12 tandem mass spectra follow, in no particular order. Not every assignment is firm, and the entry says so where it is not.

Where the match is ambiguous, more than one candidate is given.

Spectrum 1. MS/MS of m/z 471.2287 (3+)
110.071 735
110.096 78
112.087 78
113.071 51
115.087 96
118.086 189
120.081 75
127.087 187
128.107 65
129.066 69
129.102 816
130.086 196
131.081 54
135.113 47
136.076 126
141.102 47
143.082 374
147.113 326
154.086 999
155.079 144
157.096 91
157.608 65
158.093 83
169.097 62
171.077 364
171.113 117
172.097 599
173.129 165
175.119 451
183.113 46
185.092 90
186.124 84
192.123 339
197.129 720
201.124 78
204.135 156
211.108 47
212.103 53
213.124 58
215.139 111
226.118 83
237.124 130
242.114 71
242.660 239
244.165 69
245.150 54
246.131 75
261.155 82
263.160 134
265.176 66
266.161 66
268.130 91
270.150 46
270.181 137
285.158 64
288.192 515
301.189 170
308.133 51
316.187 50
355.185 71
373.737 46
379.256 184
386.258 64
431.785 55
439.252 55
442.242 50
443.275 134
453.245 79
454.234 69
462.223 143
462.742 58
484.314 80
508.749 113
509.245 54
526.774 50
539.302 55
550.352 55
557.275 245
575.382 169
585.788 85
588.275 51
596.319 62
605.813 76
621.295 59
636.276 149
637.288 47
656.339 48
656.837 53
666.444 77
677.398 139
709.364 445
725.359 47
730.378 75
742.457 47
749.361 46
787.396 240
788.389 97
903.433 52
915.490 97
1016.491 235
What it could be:
1) GP[Oxidation]AGPP[Oxidation]GHP[Oxidation]GPP[Oxidation]GPR, favoured, 70%
Annotation:
H immonium: 110.071
R-NH3 immonium: 112.087
a2: 143.082
y1-NH3: 158.093
b2: 171.077
y1: 175.119
int AGP: 226.118
b3: 242.114
int GPP[Oxidation]: 268.130
y5^2+: 270.150
int P[Oxidation]GH: 308.133
y7^2+: 355.185
y4: 442.242
y10^2+: 508.749
y11^2+: 557.275
y12^2+: 585.788
y6: 596.319
y7: 709.364
y10: 1016.491

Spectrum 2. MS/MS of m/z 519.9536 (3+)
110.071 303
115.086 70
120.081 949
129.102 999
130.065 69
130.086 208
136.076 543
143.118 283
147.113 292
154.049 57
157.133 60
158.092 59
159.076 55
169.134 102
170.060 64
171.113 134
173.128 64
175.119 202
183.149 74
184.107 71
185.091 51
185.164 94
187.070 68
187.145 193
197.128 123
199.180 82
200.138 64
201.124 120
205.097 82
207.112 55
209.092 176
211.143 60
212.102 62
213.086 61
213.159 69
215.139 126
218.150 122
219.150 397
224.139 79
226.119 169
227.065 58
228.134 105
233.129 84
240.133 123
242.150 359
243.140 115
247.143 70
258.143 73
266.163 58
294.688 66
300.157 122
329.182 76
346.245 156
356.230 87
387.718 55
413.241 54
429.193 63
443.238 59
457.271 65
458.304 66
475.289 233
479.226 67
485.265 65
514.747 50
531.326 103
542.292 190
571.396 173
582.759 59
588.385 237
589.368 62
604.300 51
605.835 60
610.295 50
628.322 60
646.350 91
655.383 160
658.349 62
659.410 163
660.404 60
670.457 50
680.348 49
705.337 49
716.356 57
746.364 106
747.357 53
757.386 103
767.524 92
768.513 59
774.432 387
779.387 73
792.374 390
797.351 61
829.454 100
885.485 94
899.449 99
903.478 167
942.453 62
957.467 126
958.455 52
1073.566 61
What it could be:
1) NKLEGLEDALQ[Deamidated]KAK, secure, 99%
Monoisotopic mass: 1556.8410 Da; Bond coverage: 12 of 13; Residues the ladder does not order: N1-K2
Annotation:
y1-H2O: 129.102
y1-NH3: 130.086
y1: 147.113
y2-H2O: 200.138
y2-NH3: 201.124
y2: 218.150
b2-NH3: 226.119
b2: 243.140
y5^2+: 294.688
int LEG: 300.157
int Q[Deamidated]KA: 329.182
y3: 346.245
b3: 356.230
y7^2+: 387.718
int LEGL: 413.241
y8-H2O^2+: 443.238
y4: 475.289
b4: 485.265
b5: 542.292
b6: 655.383
y12^2+: 658.349
y6: 659.410
y7: 774.432
y8-H2O: 885.485
b8: 899.449
y8: 903.478
y10: 1073.566

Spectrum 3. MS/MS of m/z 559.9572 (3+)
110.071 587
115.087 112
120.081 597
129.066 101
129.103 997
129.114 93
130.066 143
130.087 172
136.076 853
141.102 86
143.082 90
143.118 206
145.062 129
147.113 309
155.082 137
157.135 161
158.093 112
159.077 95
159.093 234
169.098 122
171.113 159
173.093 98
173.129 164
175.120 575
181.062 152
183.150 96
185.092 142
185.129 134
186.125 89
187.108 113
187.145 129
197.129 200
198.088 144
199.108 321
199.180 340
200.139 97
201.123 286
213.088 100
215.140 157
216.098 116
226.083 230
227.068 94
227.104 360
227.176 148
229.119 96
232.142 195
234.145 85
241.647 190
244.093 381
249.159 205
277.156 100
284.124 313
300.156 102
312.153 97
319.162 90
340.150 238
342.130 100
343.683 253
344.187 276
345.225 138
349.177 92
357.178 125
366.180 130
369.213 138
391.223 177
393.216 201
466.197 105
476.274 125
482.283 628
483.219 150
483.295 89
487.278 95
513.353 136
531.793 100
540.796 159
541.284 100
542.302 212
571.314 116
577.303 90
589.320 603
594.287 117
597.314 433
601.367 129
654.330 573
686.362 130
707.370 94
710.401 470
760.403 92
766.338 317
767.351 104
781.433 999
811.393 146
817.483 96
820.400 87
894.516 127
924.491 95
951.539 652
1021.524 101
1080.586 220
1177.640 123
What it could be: unknown

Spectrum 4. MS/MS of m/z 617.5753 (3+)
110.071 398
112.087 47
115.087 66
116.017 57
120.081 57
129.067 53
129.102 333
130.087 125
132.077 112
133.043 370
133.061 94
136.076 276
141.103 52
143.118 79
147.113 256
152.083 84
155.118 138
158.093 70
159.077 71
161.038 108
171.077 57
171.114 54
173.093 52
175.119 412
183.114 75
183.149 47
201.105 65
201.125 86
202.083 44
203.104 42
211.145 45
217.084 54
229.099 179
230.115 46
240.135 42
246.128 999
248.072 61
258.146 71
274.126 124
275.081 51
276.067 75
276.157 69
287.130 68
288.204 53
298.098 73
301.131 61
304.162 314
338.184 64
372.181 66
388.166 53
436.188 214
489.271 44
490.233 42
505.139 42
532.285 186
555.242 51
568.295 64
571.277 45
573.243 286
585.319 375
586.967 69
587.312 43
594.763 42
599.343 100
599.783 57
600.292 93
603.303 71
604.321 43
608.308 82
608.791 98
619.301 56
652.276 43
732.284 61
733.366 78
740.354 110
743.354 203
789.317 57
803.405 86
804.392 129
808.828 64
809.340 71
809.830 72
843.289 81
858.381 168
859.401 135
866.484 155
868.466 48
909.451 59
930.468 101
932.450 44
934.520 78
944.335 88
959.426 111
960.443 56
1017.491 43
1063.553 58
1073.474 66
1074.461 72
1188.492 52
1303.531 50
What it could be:
1) C[Carbamidomethyl]LNC[Carbamidomethyl]N[Deamidated]DNTDGIHC[Carbamidomethyl]EK, probable, 85%
2) C[Carbamidomethyl]LNC[Carbamidomethyl]NDN[Deamidated]TDGIHC[Carbamidomethyl]EK, outside chance, 15%
Monoisotopic mass: 1849.7029 Da; Bond coverage: 12 of 14; Residues the ladder does not order: C1-L2, G10-I11
Annotation, taking the likeliest candidate:
H immonium: 110.071
y1-H2O: 129.102
y1-NH3: 130.087
a1: 133.043
y1: 147.113
a2: 246.128
y2-H2O: 258.146
b2: 274.126
y2: 276.157
y4^2+: 287.130
y6^2+: 372.181
b3: 388.166
y3: 436.188
int NC[Carbamidomethyl]N[Deamidated]D: 505.139
y4-H2O: 555.242
y4: 573.243
y10^2+: 594.763
y11^2+: 652.276
y12^2+: 732.284
y6: 743.354
y13^2+: 789.317
y7: 858.381
y8: 959.426
y9: 1073.474
y10: 1188.492
y11: 1303.531

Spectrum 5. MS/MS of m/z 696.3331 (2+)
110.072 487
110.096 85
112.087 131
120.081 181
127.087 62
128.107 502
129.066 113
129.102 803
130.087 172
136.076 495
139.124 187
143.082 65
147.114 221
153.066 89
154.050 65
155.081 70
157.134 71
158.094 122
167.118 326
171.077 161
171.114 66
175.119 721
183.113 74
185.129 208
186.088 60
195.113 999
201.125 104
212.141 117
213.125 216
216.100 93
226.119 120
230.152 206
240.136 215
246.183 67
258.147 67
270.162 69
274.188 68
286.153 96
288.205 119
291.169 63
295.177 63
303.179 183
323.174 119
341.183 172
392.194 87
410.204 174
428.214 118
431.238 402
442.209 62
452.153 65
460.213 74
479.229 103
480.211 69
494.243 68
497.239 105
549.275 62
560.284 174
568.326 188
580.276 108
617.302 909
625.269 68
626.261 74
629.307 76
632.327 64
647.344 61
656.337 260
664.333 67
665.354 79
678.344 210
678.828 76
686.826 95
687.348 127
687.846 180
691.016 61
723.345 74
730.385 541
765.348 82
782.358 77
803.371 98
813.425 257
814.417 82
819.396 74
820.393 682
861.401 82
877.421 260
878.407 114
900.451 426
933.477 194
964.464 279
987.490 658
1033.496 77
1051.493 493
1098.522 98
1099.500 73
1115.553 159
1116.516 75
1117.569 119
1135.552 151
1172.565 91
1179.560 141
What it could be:
1) [Acetyl]-LGQSSM[Oxidation]LGEQGAR, favoured, 80%
Annotation:
R-NH3 immonium: 112.087
a1: 128.107
y1-NH3: 158.094
y1: 175.119
a2: 185.129
b2-H2O: 195.113
b2: 213.125
y3-NH3: 286.153
y3: 303.179
b3-H2O: 323.174
b3: 341.183
b4-H2O: 410.204
b4: 428.214
y4: 431.238
b5-H2O: 497.239
y5: 560.284
y6: 617.302
parent-CH4SO^2+: 664.333
y7: 730.385
y8-CH4SO: 813.425
y8: 877.421
y9: 964.464
y10-CH4SO: 987.490
y10: 1051.493
y11-CH4SO: 1115.553
y12-CH4SO: 1172.565
y11: 1179.560

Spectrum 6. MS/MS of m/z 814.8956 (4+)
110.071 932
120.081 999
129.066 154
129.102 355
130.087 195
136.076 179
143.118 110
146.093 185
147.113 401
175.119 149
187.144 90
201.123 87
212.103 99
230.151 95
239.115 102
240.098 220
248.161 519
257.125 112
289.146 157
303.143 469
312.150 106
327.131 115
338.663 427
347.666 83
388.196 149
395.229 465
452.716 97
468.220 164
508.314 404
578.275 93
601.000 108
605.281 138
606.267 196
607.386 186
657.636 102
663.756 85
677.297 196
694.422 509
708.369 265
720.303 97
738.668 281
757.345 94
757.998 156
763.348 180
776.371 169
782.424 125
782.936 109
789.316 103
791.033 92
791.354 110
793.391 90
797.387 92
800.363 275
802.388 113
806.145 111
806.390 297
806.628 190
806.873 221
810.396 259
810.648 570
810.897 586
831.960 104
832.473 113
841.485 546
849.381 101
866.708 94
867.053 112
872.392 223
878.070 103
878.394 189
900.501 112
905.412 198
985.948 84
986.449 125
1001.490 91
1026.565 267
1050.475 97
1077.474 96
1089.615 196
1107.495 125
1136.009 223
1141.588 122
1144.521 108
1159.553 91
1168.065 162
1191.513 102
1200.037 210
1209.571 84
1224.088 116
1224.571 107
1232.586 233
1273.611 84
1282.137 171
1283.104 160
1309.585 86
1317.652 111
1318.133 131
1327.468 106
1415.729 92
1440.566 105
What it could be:
1) QQTQHAVEGDC[Carbamidomethyl]DIHVLK[Formyl]QDGQFSVLFTK, uncertain, 60%
Annotation:
H immonium: 110.071
F immonium: 120.081
y1-H2O: 129.102
y1-NH3: 130.087
y1: 147.113
y2-H2O: 230.151
b2-H2O: 239.115
b2-NH3: 240.098
y2: 248.161
b2: 257.125
b5-H2O^2+: 303.143
b5^2+: 312.150
b6-H2O^2+: 338.663
b6^2+: 347.666
b7-H2O^2+: 388.196
y3: 395.229
b8-H2O^2+: 452.716
b4-H2O: 468.220
y4: 508.314
b5-H2O: 605.281
b5-NH3: 606.267
y5: 607.386
b6-NH3: 677.297
y6: 694.422
b20^3+: 763.348
b7-NH3: 776.371
b7: 793.391
parent-H2O^4+: 810.396
parent-NH3^4+: 810.648
parent-NH3^4+ iso1: 810.897
y7: 841.485
b8-NH3: 905.412
b17-NH3^2+: 985.948
b17-NH3^2+ iso1: 986.449
y9: 1026.565
b10-NH3: 1077.474
b19-NH3^2+: 1107.495
b20-NH3^2+: 1136.009
y10: 1141.588
b20^2+: 1144.521
y20-NH3^2+: 1159.553
y20^2+: 1168.065
b21-NH3^2+: 1200.037
y21-NH3^2+: 1224.088
y21^2+: 1232.586
y22-NH3^2+: 1273.611
y22^2+: 1282.137
y23^2+: 1317.652

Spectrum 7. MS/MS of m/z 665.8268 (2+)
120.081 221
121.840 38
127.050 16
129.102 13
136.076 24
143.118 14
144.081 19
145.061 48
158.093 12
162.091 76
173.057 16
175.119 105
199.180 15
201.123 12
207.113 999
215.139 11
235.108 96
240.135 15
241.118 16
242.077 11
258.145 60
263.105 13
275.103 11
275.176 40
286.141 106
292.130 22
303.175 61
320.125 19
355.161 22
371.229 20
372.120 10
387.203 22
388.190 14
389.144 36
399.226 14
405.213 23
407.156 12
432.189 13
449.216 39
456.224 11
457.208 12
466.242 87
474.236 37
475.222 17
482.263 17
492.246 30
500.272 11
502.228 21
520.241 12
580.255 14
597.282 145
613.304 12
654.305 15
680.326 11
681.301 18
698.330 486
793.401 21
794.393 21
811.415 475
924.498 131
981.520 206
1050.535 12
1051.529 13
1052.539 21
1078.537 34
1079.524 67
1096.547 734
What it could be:
1) SFN[Deamidated]GLLTMYQR, secure, 99%
Monoisotopic mass: 1329.6387 Da; Bond coverage: 9 of 10; Residues the ladder does not order: S1-F2
Annotation:
F immonium: 120.081
Y immonium: 136.076
int N[Deamidated]G-CO: 145.061
y1-NH3: 158.093
int N[Deamidated]G: 173.057
y1: 175.119
a2: 207.113
int LT: 215.139
b2: 235.108
int FN[Deamidated]: 263.105
int N[Deamidated]GL: 286.141
int YQ: 292.130
y2: 303.175
int FN[Deamidated]G: 320.125
b4-H2O: 389.144
int N[Deamidated]GLL: 399.226
b4: 407.156
y3-NH3: 449.216
y3: 466.242
y8-H2O^2+: 482.263
a5: 492.246
b5-H2O: 502.228
b5: 520.241
y4-NH3: 580.255
y4: 597.282
y10-H2O^2+: 613.304
y5-H2O: 680.326
y5-NH3: 681.301
y5: 698.330
y6-H2O: 793.401
y6-NH3: 794.393
y6: 811.415
y7: 924.498
y8: 981.520
y9-H2O: 1078.537
y9-NH3: 1079.524
y9: 1096.547

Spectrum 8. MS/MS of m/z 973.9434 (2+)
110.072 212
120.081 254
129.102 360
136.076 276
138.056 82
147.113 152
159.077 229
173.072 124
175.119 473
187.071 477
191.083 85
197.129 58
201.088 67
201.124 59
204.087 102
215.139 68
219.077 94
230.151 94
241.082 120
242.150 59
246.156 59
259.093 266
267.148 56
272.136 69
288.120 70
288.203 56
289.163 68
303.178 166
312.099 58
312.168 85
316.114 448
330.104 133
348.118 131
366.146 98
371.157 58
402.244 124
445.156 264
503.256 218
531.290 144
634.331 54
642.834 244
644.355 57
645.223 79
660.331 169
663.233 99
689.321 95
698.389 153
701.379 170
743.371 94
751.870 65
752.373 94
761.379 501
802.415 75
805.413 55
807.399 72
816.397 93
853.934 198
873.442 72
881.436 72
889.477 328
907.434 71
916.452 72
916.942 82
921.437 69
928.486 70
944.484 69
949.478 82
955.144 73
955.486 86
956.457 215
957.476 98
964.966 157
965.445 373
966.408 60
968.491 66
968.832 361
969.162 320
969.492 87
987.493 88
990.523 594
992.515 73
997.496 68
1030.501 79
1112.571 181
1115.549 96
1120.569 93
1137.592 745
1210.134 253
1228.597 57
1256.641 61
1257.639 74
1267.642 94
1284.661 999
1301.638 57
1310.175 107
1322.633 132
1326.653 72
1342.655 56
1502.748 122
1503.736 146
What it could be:
1) DAEEW[Dioxidation]FFTKTEELNR, probable, 90%
Monoisotopic mass: 1945.8694 Da; Bond coverage: 13 of 14; Residues the ladder does not order: D1-A2
Annotation:
F immonium: 120.081
a2: 159.077
y1: 175.119
b2: 187.071
int AE: 201.088
int TK: 230.151
int EE-H2O: 241.082
int EE: 259.093
y2-NH3: 272.136
a3: 288.120
y2: 289.163
b3: 316.114
int EW[Dioxidation]: 348.118
int W[Dioxidation]F: 366.146
y3: 402.244
b4: 445.156
y4: 531.290
y10^2+: 642.834
y5: 660.331
b5: 663.233
y6-H2O: 743.371
y11^2+: 751.870
y11^2+ iso1: 752.373
y6: 761.379
y12^2+: 816.397
y7: 889.477
y8: 990.523
y9-NH3: 1120.569
y9: 1137.592
y10-NH3: 1267.642
y10: 1284.661

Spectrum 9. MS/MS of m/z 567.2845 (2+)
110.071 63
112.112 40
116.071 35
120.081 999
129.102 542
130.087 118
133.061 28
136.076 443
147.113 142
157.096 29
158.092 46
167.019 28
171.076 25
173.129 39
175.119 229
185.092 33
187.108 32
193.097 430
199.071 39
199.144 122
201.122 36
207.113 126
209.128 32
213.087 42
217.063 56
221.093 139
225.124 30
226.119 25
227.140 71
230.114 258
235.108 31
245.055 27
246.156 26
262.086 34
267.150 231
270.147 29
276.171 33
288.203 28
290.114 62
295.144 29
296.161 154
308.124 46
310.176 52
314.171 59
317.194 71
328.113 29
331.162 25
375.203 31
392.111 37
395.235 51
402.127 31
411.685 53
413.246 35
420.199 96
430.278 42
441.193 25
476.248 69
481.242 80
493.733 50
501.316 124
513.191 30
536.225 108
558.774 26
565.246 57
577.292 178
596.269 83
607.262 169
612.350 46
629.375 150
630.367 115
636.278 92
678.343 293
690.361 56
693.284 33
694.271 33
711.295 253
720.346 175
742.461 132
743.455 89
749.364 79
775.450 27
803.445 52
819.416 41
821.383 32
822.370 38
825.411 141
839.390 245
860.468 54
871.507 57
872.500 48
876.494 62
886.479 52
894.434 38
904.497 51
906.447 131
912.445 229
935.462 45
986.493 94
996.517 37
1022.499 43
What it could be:
1) M[Oxidation]N[Deamidated]EIQAIAAR, probable, 90%
Monoisotopic mass: 1132.5547 Da; Bond coverage: 8 of 9; Residues the ladder does not order: M1-N2
Annotation:
y1-NH3: 158.092
y1: 175.119
b2-CH4SO: 199.071
y2: 246.156
y3: 317.194
b3-CH4SO: 328.113
b3: 392.111
y4: 430.278
y5: 501.316
parent-NH3^2+: 558.774
y6-NH3: 612.350
y6: 629.375
y7: 742.461
y8: 871.507

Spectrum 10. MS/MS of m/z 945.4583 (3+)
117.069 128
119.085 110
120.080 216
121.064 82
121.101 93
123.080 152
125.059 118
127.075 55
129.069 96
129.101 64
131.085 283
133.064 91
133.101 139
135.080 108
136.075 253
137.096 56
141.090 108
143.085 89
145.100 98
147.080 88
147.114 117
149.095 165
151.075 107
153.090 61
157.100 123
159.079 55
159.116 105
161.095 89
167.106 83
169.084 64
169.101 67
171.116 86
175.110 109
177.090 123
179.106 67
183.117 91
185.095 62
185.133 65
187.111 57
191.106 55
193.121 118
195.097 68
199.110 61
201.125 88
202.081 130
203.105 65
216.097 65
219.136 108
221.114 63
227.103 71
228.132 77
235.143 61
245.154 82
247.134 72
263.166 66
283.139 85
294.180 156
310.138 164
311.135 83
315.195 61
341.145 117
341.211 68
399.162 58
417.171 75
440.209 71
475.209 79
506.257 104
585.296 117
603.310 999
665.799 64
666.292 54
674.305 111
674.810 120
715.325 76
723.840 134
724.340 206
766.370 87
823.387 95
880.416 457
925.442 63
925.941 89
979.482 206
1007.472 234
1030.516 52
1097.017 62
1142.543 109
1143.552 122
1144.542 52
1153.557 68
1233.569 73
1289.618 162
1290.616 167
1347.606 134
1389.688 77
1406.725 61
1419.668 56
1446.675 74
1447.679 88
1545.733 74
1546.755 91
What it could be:
1) NSNTLLNLDPENVVFYVGGYPPDFK + a sodium ion in place of a proton (+21.982 Da) (site open), probable, 90%
Annotation:
F immonium: 120.080
y1-H2O: 129.101
Y immonium: 136.075
y1: 147.114
b2: 202.081
y2: 294.180
int PPD: 310.138
int PEN: 341.145
b4-H2O: 399.162
b4: 417.171
int PENV: 440.209
y4: 506.257
y5-H2O: 585.296
y5: 603.310
y6: 766.370
y7: 823.387
y8: 880.416
y9: 979.482
b9: 1007.472
y10: 1142.543
y10 iso1: 1143.552
y20-NH3^2+: 1144.542
b11: 1233.569
y11: 1289.618
y11 iso1: 1290.616
b12: 1347.606
b13: 1446.675
b13 iso1: 1447.679
b14: 1545.733

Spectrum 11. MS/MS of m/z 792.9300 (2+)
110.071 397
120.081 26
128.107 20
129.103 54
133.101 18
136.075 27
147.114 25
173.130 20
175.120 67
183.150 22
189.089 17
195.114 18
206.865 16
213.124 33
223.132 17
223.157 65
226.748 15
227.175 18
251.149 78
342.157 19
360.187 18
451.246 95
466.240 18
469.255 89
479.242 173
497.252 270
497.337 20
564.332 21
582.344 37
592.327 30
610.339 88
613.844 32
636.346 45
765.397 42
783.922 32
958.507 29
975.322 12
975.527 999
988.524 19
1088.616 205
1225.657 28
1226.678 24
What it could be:
1) [Acetyl]-LGFHLPLEVAYQR, favoured, 80%
Annotation:
H immonium: 110.071
F immonium: 120.081
a1: 128.107
Y immonium: 136.075
y1: 175.120
b2-H2O: 195.114
b2: 213.124
int HL-CO: 223.157
int HL: 251.149
int GFH: 342.157
b3: 360.187
y3: 466.240
a4: 469.255
b4-H2O: 479.242
b4: 497.252
a5: 582.344
b5-H2O: 592.327
b5: 610.339
y5: 636.346
y6: 765.397
parent-H2O^2+: 783.922
y8-NH3: 958.507
y8: 975.527
y9: 1088.616
y10: 1225.657

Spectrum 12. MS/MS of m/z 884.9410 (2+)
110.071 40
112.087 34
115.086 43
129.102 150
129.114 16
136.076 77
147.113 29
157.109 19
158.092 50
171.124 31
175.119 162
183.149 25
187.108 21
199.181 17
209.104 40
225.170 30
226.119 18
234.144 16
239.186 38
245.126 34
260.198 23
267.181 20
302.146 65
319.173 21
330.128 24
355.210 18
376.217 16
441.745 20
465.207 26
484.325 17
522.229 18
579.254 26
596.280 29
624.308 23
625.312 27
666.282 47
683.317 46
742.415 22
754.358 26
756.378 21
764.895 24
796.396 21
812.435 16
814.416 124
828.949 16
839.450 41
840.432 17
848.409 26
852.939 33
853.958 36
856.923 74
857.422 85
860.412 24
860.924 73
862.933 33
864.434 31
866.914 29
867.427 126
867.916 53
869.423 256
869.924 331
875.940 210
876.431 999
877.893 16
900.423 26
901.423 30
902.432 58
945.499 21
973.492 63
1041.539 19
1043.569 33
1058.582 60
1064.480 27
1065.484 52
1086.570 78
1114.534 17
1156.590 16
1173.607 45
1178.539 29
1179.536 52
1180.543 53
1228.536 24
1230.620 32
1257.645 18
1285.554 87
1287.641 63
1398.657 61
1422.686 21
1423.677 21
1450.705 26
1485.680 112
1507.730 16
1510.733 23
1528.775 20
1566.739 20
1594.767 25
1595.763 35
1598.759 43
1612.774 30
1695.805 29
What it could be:
1) R[Methyl]ISIGGGSC[Carbamidomethyl]AISGGYGSR, probable, 90%
Monoisotopic mass: 1767.8686 Da; Bond coverage: 15 of 17; Residues the ladder does not order: G6-S8
Annotation:
R-NH3 immonium: 112.087
R immonium: 129.114
Y immonium: 136.076
y1-H2O: 157.109
y1-NH3: 158.092
y1: 175.119
y2-NH3: 245.126
b2-NH3: 267.181
y3-NH3: 302.146
y3: 319.173
y4-NH3: 465.207
b4: 484.325
y5-NH3: 522.229
y6-NH3: 579.254
y6: 596.280
y7-NH3: 666.282
y7: 683.317
b8: 742.415
b16^2+: 754.358
y8: 796.396
y9: 867.427
parent-H2O^2+: 875.940
parent-NH3^2+: 876.431
a10: 945.499
b10: 973.492
a11: 1058.582
b11: 1086.570
b12-NH3: 1156.590
b12: 1173.607
y13: 1228.536
b13: 1230.620
y14: 1285.554
b14: 1287.641
y15: 1398.657
b15: 1450.705
y16: 1485.680
b16: 1507.730
b17: 1594.767
b17 iso1: 1595.763
y17: 1598.759

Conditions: Sample: Homo sapiens. Protein digestion was performed with trypsin. The data come from Q Exactive HF.